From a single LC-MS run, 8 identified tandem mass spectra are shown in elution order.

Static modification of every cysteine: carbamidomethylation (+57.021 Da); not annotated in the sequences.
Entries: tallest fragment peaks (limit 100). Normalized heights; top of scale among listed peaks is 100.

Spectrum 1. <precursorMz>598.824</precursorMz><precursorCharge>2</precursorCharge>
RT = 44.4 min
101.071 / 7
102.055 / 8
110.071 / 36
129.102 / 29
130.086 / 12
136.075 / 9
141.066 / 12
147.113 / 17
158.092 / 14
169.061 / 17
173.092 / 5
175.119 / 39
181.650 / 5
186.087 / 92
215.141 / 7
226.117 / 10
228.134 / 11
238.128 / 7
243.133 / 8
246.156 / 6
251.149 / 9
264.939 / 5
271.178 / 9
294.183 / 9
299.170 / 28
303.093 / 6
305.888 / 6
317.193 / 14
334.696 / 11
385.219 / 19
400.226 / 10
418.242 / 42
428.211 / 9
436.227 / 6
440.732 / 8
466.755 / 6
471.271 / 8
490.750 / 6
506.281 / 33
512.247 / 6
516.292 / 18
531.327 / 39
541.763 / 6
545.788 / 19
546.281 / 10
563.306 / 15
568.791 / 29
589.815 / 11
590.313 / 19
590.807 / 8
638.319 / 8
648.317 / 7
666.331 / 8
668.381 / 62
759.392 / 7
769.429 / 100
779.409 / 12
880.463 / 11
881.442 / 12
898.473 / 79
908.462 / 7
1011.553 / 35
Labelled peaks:
y1 +R 175.119
y2 +A 246.156
y3 +A 317.193
y4 +T 418.242
y5 +L 531.327
y6 +H 668.381
y6^2 334.696
y7 +T 769.429
y7^2 385.219
y8 +E 898.473
y9 +L 1011.553
y9^2 506.281
y10^2 +N 563.306
b2 +AN 186.087
b3 +L 299.170
b4 +E 428.211
b6 +TH 666.331
b7 +L 779.409
b8 +T 880.463
b8^2 440.732
y4-18 400.226
y8-17 881.442
b2-17 169.061
b6-18 648.317
a2 158.092
a3 271.178
p-18^2 589.815
p-17^2 590.313
int(TA) 173.092
int(NL) 228.134
int(LE) 243.133
int(HL) 251.149
immonium E 102.055
immonium H 110.071
Sequence: ANLETHLTAAR
Match confidence: 99%
Runners-up: none close

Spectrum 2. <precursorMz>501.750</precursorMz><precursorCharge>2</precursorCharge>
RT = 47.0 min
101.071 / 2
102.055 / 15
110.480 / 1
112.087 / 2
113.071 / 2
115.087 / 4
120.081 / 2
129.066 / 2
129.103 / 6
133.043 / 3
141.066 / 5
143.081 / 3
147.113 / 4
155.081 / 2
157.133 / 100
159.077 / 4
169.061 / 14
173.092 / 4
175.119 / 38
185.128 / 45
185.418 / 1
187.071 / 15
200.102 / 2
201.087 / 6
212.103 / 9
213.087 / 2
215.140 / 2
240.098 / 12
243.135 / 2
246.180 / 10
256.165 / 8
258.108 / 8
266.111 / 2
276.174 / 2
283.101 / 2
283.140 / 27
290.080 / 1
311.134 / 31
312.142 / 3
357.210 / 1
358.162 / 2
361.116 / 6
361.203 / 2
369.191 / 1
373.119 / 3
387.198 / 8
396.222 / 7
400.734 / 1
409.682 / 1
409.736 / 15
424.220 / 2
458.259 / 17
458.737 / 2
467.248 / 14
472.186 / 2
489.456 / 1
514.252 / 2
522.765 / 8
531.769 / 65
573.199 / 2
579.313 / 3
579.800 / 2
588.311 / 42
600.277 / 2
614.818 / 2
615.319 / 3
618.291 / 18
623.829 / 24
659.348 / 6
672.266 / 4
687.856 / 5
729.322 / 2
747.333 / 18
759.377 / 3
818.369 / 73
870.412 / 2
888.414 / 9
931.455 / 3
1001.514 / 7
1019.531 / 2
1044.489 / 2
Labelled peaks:
y1 +K 147.113
y2 +V 246.180
y3 +D 361.203
y4 +P 458.259
y5 +C 618.291
y6 +E 747.333
y7 +A 818.369
y7^2 409.682
y8 +L 931.455
b2 +AL 185.128
b3 +A 256.165
y1-18 129.103
y5-18 600.277
y6-18 729.322
a2 157.133
int(AEC) 361.116
int(CPD) 373.119
int(CPDV) 472.186
immonium E 102.055
immonium C(cam) 133.043
Sequence: ALAECPDVK
Match confidence: 99%
Runners-up: none close

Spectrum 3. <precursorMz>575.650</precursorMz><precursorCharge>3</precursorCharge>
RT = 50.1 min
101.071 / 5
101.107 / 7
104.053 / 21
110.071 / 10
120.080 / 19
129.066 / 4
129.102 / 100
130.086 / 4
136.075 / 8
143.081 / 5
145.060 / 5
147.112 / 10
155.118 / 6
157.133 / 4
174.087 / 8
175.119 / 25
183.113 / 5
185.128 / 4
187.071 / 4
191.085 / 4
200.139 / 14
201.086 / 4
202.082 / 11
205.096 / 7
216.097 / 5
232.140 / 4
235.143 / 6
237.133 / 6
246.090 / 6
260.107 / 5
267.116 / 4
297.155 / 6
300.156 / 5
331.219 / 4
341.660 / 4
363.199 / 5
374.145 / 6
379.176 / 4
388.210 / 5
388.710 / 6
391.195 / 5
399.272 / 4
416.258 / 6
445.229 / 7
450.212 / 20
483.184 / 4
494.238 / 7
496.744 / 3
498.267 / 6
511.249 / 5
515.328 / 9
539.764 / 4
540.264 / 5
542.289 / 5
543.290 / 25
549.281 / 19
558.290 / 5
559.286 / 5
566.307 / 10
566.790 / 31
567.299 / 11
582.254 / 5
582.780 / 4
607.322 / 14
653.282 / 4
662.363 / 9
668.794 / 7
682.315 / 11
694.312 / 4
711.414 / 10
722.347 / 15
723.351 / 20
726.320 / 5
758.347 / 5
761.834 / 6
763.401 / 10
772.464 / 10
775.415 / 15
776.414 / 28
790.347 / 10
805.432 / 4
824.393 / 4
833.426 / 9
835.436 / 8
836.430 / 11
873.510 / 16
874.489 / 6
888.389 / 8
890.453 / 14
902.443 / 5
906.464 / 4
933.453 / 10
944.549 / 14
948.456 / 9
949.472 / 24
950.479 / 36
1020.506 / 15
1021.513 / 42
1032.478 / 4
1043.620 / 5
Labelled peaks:
y1 +R 175.119
y3 +LQ 416.258
y4 +V 515.328
y7 +GSL 772.464
y8 +T 873.510
y9 +A 944.549
y10 +V 1043.620
y14^2 763.401
b2 +AK 200.139
b6 682.315
b6^2 341.660
b7^2 +V 391.195
b2-17 183.113
b10-18^2 496.744
b11-18^2 540.264
immonium Q 101.071
immonium K 101.107
immonium H 110.071
Sequence: AKTDEHVATGSLVLQR
Match confidence: 99%
Runners-up: none close
Probably co-isolated: KANLDLMSTR (2+, m/z 574.81): y3 363.199, y4 494.238, b5 542.289, y5 607.322, y6 722.347, y7 835.436, y8 949.472, y9 1020.506

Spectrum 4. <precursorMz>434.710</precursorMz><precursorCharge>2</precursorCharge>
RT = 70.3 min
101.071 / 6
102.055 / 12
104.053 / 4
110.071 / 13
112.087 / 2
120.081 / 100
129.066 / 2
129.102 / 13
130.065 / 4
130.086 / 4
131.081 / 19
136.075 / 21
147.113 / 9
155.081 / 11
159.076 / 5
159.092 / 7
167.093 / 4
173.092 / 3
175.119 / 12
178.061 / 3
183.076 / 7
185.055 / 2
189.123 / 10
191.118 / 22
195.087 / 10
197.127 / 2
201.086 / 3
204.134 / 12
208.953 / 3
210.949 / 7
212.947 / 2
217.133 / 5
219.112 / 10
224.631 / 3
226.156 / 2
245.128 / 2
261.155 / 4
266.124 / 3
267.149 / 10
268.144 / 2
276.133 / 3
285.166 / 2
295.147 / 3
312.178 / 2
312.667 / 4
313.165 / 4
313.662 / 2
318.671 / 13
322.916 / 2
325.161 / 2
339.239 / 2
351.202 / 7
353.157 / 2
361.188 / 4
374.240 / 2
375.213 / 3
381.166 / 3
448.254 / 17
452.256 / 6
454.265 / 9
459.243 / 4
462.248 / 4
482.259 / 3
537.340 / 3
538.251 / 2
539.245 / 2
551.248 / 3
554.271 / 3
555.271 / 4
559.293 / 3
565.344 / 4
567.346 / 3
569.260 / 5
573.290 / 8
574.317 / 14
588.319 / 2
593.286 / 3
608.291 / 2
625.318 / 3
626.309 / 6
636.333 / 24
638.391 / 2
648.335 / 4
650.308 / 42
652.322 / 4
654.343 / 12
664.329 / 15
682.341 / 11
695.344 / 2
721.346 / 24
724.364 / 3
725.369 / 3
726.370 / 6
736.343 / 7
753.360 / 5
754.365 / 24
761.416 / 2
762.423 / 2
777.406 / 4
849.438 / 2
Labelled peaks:
y1 +R 175.119
y3 +TW 462.248
y4 +M 593.286
y5 +G 650.308
y6 +A 721.346
b2 +FA 219.112
b3 +G 276.133
a2 191.118
immonium M 104.053
immonium R-17 112.087
immonium F 120.081
immonium W 159.092
Sequence: FAGMTWR
Match confidence: 95%
Runners-up: none close
Probably co-isolated: SAGHWLAEPFGK (3+, m/z 433.89): y1 147.113, b2 159.076, y2 204.134, y3 351.202, b4 353.157, y4 448.254, y6 648.335, b6 652.322, y7 761.416

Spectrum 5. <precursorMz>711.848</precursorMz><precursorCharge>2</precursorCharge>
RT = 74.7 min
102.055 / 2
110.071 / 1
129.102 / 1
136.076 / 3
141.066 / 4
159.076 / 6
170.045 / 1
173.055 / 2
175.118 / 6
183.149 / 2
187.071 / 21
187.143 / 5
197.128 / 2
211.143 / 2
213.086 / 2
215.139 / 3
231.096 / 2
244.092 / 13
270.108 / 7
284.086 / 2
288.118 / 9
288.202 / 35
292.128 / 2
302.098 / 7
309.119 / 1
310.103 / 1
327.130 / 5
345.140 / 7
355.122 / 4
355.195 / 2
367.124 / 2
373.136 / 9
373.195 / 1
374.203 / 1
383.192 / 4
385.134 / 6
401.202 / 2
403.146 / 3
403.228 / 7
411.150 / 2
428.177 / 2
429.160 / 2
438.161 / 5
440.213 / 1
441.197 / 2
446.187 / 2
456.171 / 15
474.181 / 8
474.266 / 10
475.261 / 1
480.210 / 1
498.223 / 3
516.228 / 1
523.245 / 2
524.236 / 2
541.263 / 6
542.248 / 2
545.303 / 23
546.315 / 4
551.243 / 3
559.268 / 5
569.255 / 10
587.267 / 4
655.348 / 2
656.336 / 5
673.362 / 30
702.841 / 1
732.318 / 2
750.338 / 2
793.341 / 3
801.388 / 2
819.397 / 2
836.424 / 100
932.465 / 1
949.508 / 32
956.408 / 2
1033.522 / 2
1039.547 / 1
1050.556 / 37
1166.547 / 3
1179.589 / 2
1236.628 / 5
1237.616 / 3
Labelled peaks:
y1 +R 175.118
y2 +L 288.202
y3 +D 403.228
y4 +A 474.266
y5 +A 545.303
y6 +Q 673.362
y7 +Y 836.424
y8 +I 949.508
y8^2 475.261
y9 +T 1050.556
y10 +E 1179.589
y11 +G 1236.628
b2 +AD 187.071
b3 +G 244.092
b4 +E 373.136
b5 +T 474.181
b6 +I 587.267
y6-18 655.348
y6-17 656.336
y7-17 819.397
y9-17 1033.522
b4-18 355.122
b5-18 456.171
b6-18 569.255
b7-18 732.318
a2 159.076
a4 345.140
a5 446.187
a6 559.268
p-18^2 702.841
int(DG) 173.055
int(TI-28) 187.143
int(TI-18) 197.128
int(ET-18) 213.086
int(TI) 215.139
int(ET) 231.096
int(GET-18) 270.108
int(DGE-18) 284.086
int(GET) 288.118
int(YQ) 292.128
int(DGE) 302.098
int(GETI) 401.202
int(DGET) 403.146
immonium E 102.055
immonium Y 136.076
Sequence: ADGETIYQAADLR
Match confidence: 99%
Runners-up: none close
Probably co-isolated: TGVPIYPDEGGYR (2+, m/z 712.35): b4 355.195, y7 793.341, y8 956.408, y10 1166.547

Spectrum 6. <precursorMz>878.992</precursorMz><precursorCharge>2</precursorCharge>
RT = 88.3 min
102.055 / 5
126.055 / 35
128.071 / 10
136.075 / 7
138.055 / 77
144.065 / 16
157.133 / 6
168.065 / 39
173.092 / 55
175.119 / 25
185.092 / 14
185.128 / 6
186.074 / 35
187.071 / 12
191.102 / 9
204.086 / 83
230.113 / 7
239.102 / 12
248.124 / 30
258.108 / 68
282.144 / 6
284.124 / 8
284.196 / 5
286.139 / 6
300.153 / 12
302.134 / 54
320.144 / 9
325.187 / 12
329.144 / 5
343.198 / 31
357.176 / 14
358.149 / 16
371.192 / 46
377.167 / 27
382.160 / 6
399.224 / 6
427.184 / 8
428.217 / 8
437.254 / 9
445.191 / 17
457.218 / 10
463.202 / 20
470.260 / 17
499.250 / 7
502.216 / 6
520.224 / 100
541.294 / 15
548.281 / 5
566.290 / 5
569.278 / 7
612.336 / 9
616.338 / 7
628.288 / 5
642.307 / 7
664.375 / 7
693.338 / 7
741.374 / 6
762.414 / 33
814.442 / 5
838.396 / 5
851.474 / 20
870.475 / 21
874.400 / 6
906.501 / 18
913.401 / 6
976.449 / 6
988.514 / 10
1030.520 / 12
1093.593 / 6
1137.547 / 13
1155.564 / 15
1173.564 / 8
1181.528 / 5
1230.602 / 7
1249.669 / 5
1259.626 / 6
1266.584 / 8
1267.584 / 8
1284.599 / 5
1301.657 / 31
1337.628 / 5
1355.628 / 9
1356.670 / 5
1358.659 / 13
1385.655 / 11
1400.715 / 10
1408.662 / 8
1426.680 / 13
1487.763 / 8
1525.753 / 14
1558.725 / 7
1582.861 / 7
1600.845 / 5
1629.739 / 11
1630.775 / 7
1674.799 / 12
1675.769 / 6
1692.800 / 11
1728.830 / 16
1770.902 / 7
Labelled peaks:
y1 +R 175.119
y6 664.375
y8 +LE 906.501
y15 1487.763
y16 +L 1600.845
b9 851.474
b11 +LE 1093.593
b13 +GV 1249.669
b16 +YVA 1582.861
b13-18^2 616.338
p-17^2 870.475
immonium E 102.055
immonium Y 136.075
Sequence: RLPAAIGGDLEGVYVAR
Match confidence: 90%
Runners-up: none close

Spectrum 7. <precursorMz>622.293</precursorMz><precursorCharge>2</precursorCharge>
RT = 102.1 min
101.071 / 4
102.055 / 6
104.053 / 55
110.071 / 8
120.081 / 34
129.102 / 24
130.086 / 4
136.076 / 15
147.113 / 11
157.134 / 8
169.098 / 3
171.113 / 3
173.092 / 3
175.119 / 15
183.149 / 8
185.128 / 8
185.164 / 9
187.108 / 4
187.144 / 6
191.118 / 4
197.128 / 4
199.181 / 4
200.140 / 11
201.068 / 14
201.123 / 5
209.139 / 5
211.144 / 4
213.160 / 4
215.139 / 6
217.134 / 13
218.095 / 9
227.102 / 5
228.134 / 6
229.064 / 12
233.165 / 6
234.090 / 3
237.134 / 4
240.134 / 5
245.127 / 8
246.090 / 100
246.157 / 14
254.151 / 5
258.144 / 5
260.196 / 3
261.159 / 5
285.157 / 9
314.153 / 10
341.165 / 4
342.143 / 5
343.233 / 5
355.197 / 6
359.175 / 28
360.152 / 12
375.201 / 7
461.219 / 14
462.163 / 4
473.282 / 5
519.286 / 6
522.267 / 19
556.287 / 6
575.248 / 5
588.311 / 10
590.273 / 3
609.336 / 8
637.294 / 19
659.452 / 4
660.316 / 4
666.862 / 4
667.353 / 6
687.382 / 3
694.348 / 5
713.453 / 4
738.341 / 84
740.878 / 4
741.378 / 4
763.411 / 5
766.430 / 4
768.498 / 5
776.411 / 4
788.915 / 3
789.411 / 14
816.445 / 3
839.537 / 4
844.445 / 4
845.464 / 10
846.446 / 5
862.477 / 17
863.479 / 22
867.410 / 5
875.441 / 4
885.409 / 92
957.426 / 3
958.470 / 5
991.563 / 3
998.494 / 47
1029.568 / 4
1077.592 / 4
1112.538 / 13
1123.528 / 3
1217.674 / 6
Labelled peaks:
y1 +R 175.119
y2 +A 246.157
y3 +E 375.201
y4 +F 522.267
y5 +D 637.294
y6 +T 738.341
y7 +F 885.409
y8 +L 998.494
y9 +N 1112.538
b2 +MN 246.090
b3 +L 359.175
b2-17 229.064
b3-18 341.165
a2 218.095
int(NL-28) 200.140
int(NL) 228.134
int(LF-28) 233.165
int(LF) 261.159
immonium E 102.055
immonium M 104.053
immonium F 120.081
Sequence: MNLFTDFEAR
Match confidence: 99%
Runners-up: none close

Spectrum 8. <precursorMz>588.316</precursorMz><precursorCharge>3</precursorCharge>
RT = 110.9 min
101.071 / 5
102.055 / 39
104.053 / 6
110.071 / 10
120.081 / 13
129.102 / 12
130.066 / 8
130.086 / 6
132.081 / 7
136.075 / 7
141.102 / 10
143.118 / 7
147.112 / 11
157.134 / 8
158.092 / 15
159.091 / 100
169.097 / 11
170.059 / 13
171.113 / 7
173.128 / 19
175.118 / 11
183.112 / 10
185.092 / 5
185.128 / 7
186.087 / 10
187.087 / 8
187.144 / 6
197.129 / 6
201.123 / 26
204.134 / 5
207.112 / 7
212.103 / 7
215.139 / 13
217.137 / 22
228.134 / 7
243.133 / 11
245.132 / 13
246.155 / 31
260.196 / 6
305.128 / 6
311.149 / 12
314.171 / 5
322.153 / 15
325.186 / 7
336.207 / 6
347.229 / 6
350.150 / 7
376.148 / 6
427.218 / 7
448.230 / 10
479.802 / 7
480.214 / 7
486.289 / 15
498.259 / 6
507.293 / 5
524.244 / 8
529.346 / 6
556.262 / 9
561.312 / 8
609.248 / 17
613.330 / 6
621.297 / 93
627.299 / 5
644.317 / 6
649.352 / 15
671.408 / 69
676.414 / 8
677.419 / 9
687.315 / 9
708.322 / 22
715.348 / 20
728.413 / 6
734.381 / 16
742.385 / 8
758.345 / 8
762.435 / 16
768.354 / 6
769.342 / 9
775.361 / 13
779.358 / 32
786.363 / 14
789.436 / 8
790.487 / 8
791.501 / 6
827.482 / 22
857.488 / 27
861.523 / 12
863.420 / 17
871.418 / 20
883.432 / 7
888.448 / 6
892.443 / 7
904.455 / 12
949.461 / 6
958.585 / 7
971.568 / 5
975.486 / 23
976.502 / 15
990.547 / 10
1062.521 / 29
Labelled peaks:
y1 +K 147.112
y3 +TV 347.229
y6 +PNI 671.408
y6^2 336.207
y7 +W 857.488
b2 +IN 228.134
y1-18 129.102
y1-17 130.086
b7-18 775.361
b8-18 888.448
int(PNI) 325.186
immonium E 102.055
immonium Y 136.075
immonium W 159.091
Sequence: INTEYATIWPNITVK
Match confidence: 90%
Runners-up: none close
Probably co-isolated: NAADTLEALEIPYDAR (3+, m/z 587.96): y1 175.118, b2 186.087, y2 246.155, y4 524.244, y5 621.297, y6 734.381, b8 786.363, y7 863.420

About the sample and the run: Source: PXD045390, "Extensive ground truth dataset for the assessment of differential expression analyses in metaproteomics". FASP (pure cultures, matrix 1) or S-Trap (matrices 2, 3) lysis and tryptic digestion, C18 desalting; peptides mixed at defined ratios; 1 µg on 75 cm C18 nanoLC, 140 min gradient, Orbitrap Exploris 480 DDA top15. The protease here was trypsin. Spectra from Orbitrap Exploris 480, fragmentation method HCD.